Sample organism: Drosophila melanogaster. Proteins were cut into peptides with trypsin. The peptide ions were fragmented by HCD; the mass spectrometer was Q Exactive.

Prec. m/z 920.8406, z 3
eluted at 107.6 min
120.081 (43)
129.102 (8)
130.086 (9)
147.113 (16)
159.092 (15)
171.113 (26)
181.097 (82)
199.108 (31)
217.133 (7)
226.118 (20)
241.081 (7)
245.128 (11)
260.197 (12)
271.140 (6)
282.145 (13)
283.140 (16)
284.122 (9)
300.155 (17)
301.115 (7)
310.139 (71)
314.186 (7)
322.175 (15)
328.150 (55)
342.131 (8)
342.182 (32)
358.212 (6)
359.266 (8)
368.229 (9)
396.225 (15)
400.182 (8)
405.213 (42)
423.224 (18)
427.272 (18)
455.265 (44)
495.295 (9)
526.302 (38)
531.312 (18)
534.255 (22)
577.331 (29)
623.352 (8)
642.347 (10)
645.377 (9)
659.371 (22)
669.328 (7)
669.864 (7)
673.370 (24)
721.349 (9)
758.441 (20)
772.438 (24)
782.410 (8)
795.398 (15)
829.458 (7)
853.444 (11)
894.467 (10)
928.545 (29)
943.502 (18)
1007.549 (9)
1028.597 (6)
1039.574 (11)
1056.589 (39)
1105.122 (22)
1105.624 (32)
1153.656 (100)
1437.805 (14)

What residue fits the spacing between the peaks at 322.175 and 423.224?
Subtraction gives 101.049, which matches the residue mass of threonine (T) (101.048).

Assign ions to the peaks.
Imm-F (120.08), y1-H2O (129.10), y1-NH3 (130.09), y1 (147.11), y2 (260.20), int. VGN (271.14), int. PQG (283.14), int. QGD (301.12), int. PTE-H2O (310.14), b3 (322.18), int. PTE (328.15), int. PPF (342.18), int. PFI (358.21), y3 (359.27), int. LPQG (396.23), int. VQGD (400.18), b4-H2O (405.21), b4 (423.22), int. PPFI (455.27), int. PQGLV (495.30), int. PPFIA (526.30), y5 (531.31), b5-H2O (534.26), y11^2+ (577.33), int. PQGLVQ (623.35), y6-NH3 (642.35), y6 (659.37), int. PTEPPF (669.33), int. PPFIAF (673.37), y7 (758.44), y9 (928.55), y10-NH3 (1039.57), y21^2+ (1105.12), y21^2+ M+1 (1105.62), y11 (1153.66), y14 (1437.81)

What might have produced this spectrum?
(pyro)-QLPTEPPFIAFVGNLPQGLVQGDVIK 99%